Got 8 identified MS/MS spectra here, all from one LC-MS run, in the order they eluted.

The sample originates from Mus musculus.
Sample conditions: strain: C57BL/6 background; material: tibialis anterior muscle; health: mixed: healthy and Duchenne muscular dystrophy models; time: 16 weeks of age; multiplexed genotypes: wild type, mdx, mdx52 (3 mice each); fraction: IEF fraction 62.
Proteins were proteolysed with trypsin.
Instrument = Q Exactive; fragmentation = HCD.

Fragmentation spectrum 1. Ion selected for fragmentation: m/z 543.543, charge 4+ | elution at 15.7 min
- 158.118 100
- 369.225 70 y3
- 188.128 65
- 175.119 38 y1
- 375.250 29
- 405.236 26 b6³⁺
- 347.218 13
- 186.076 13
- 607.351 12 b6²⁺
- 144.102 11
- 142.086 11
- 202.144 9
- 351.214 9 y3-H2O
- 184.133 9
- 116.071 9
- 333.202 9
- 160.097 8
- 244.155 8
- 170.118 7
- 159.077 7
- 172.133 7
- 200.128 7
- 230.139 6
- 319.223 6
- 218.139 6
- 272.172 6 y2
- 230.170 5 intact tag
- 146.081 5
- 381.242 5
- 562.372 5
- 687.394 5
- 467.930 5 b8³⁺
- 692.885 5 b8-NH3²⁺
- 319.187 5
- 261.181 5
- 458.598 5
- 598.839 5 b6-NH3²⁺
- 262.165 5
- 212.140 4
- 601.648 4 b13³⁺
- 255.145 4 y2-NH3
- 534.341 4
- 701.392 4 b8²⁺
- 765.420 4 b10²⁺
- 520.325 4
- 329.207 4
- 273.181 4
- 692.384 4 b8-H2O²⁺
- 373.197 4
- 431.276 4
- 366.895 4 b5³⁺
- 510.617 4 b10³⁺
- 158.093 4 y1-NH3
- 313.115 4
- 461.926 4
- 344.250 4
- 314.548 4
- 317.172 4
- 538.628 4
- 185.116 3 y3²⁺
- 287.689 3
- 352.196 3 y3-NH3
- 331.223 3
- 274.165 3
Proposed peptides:
1) [TMT6plex]-RPK[TMT6plex]EEDTSAGTGDPPR: fairly high, 90%
Modifications: a TMT 6/10/11-plex tag on the N-terminus and a TMT 6/10/11-plex tag on K3; Chemical formula: C85[13C]8H153N25[15N]2O32; Cleavages seen: 7 of 15; Residues the ladder does not order: R1-E5, T7-S8, A9-G10, T11-D13

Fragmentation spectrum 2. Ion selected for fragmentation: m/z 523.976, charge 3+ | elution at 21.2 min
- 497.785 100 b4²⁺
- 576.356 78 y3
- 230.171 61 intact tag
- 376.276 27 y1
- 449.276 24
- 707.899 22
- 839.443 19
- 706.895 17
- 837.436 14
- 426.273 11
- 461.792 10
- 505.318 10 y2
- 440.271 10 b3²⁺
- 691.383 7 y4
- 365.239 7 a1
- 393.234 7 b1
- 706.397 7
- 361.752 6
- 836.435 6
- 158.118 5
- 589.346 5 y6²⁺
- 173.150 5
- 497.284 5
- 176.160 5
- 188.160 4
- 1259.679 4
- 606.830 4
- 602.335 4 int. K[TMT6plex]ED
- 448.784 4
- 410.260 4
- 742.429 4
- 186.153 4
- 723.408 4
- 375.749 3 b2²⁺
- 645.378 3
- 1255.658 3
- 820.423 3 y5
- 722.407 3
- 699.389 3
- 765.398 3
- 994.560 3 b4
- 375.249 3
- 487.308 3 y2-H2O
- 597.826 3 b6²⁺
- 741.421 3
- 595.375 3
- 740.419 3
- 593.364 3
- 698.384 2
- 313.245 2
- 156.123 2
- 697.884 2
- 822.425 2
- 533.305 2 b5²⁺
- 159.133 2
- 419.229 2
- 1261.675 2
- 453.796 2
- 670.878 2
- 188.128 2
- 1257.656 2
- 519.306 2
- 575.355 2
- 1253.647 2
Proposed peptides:
1) [TMT6plex]-YK[TMT6plex]EDAEK[TMT6plex]: high, 99%
Modifications: a TMT 6/10/11-plex tag on the N-terminus, a TMT 6/10/11-plex tag on K2 and a TMT 6/10/11-plex tag on K7; Chemical formula: C62[13C]12H119N12[15N]3O21; Cleavages seen: 6 of 6; Residues the ladder does not order: none

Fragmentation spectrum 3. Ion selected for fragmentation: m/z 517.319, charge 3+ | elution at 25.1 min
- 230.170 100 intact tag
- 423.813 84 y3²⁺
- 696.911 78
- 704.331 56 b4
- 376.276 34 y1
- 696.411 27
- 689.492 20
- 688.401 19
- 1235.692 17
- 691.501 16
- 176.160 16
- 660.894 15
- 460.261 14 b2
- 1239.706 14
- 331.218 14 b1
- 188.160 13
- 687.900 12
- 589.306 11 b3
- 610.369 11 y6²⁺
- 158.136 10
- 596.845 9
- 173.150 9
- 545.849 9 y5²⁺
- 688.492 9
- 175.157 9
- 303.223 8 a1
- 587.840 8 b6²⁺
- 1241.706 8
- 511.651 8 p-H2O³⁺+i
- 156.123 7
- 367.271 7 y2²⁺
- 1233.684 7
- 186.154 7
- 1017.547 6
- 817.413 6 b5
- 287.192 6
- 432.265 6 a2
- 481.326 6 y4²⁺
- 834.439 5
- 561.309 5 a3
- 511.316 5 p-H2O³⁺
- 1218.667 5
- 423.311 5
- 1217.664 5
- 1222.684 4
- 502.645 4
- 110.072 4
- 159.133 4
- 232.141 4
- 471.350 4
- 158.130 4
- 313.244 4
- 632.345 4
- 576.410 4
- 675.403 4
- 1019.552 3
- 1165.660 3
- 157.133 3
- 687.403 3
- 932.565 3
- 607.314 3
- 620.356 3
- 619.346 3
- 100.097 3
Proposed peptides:
1) [TMT6plex]-TEEDIK[TMT6plex]K[TMT6plex]: fairly high, 85%
2) [TMT6plex]-TEEDLK[TMT6plex]K[TMT6plex]: very low, 15%
The I/L forms fit the peaks equally well.
Modifications: a TMT 6/10/11-plex tag on the N-terminus, a TMT 6/10/11-plex tag on K6 and a TMT 6/10/11-plex tag on K7; Chemical formula: C60[13C]12H123N12[15N]3O21; Cleavages seen: 6 of 6; Residues the ladder does not order: none

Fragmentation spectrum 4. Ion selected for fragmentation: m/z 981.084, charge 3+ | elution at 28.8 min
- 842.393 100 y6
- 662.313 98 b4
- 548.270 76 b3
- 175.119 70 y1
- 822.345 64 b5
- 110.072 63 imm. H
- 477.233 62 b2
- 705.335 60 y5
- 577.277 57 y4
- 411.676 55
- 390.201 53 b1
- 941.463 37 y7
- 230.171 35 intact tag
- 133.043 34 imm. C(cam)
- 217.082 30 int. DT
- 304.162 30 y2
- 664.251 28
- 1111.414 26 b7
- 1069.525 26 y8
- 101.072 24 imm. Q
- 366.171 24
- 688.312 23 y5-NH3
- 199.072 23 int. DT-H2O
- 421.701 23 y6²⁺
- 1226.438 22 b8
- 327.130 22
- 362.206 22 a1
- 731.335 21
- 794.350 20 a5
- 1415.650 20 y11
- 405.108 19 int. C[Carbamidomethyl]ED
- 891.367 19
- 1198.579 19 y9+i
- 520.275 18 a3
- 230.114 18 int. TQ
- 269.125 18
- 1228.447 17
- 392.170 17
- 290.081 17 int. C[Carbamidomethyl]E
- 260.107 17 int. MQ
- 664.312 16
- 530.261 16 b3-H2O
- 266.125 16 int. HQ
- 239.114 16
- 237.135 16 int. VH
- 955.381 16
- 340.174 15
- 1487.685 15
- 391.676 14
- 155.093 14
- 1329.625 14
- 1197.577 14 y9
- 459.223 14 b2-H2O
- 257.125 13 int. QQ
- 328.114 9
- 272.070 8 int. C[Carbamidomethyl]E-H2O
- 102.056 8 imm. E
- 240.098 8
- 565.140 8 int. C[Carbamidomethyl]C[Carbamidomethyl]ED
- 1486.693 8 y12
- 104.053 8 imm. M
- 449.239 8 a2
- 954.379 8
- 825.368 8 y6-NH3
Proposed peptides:
1) [TMT6plex]-C[Carbamidomethyl]SANC[Carbamidomethyl]C[Carbamidomethyl]EDTQASMQQVHQC[Carbamidomethyl]IER: high, 99%
Modifications: a TMT 6/10/11-plex tag on the N-terminus, carbamidomethylation on C1, carbamidomethylation on C5, carbamidomethylation on C6 and carbamidomethylation on C19; Chemical formula: C110[13C]4H186N37[15N]O43S5; Cleavages seen: 17 of 21; Residues the ladder does not order: C6-E7, T9-Q10, S12-M13, C19-I20

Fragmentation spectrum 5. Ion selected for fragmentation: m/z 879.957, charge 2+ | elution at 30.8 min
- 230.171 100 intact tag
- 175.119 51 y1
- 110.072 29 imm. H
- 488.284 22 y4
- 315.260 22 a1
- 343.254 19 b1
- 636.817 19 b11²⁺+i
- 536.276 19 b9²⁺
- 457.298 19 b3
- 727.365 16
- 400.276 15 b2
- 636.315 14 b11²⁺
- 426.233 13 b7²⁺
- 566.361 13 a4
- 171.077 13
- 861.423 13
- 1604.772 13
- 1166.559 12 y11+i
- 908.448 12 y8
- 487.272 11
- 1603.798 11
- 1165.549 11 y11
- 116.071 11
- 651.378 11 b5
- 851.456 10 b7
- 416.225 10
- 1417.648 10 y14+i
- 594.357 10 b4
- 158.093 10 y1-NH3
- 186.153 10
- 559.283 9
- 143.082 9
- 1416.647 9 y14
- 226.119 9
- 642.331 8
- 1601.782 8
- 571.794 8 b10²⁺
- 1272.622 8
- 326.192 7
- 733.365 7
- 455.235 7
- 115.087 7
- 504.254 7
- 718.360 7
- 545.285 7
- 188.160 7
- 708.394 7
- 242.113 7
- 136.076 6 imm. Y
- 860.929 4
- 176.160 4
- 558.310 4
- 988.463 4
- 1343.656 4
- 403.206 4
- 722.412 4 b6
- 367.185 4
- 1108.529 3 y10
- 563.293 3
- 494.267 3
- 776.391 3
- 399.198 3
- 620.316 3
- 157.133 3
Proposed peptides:
1) [TMT6plex]-IGGHGAEYGAEALER: high, 99%
Modifications: a TMT 6/10/11-plex tag on the N-terminus; Chemical formula: C73[13C]4H120N21[15N]O25; Cleavages seen: 11 of 14; Residues the ladder does not order: Y8-G9, A12-E14

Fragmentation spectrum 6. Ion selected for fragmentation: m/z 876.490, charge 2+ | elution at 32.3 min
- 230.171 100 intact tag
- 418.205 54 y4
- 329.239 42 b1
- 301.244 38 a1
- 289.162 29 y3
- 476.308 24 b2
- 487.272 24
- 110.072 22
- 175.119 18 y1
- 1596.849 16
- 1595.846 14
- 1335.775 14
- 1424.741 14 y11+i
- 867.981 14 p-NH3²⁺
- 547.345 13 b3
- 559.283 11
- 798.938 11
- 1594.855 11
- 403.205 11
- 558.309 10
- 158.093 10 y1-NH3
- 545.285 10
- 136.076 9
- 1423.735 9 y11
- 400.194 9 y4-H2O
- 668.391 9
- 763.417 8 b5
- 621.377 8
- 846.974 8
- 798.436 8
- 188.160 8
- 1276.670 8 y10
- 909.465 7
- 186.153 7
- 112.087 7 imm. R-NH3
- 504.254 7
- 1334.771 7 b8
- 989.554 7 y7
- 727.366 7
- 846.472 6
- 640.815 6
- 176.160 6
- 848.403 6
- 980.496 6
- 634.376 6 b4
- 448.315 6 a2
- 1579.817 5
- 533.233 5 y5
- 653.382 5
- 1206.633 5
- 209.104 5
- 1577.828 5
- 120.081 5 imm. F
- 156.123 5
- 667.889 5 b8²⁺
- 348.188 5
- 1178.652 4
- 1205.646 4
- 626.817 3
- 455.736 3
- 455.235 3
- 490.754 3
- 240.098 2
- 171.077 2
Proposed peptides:
1) [TMT6plex]-VFASEVK[TMT6plex]DEGGR: high, 99%
Modifications: a TMT 6/10/11-plex tag on the N-terminus and a TMT 6/10/11-plex tag on K7; Chemical formula: C71[13C]8H128N18[15N]2O24; Cleavages seen: 9 of 11; Residues the ladder does not order: V6-K7

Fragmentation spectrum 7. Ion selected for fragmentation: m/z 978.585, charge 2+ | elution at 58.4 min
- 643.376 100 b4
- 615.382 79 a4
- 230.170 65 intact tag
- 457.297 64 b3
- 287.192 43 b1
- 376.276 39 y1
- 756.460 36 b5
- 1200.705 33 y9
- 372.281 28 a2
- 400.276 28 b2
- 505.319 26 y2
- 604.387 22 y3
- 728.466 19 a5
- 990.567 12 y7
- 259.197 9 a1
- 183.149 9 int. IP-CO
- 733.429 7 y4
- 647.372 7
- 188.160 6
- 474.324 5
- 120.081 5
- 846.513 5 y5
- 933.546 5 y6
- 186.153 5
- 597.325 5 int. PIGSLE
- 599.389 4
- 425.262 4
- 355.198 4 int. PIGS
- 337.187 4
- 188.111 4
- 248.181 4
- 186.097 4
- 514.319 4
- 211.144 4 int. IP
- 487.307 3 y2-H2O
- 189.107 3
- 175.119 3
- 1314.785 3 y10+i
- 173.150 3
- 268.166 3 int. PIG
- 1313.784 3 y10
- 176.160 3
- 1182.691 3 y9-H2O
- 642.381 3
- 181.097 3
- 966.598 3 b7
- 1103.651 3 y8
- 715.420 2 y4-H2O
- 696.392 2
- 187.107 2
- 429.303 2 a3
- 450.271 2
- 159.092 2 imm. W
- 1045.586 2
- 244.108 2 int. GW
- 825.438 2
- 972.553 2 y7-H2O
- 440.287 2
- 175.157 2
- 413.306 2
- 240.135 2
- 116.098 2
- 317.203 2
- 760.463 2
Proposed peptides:
1) [TMT6plex]-GIGWIPIGSLEVEK[TMT6plex]: high, 99%
Modifications: a TMT 6/10/11-plex tag on the N-terminus and a TMT 6/10/11-plex tag on K14; Chemical formula: C86[13C]8H152N18[15N]2O24; Cleavages seen: 13 of 13; Residues the ladder does not order: none

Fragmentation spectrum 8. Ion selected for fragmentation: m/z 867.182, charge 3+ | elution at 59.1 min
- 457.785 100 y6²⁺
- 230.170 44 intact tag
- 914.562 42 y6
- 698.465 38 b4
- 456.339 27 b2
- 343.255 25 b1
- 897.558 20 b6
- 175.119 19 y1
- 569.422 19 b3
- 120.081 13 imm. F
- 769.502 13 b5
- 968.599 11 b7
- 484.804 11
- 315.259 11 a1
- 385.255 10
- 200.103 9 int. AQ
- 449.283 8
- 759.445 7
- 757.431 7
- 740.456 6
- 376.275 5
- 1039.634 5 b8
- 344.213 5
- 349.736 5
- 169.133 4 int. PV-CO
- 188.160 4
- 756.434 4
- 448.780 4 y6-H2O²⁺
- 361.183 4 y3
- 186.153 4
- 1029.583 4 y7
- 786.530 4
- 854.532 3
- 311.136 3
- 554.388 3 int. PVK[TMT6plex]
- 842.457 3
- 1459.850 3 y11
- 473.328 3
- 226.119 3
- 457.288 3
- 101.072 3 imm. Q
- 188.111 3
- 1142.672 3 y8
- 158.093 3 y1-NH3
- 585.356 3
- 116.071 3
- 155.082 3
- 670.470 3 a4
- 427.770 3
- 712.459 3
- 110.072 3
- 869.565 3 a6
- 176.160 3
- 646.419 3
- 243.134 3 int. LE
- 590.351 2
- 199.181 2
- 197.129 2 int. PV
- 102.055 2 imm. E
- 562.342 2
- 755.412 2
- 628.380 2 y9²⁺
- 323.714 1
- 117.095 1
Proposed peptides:
1) [TMT6plex]-LLLEAQAATGFLLDPVK[TMT6plex]GER: high, 99%
Modifications: a TMT 6/10/11-plex tag on the N-terminus and a TMT 6/10/11-plex tag on K17; Chemical formula: C113[13C]8H201N27[15N]2O33; Cleavages seen: 15 of 19; Residues the ladder does not order: G10-F11, P15-K17, G18-E19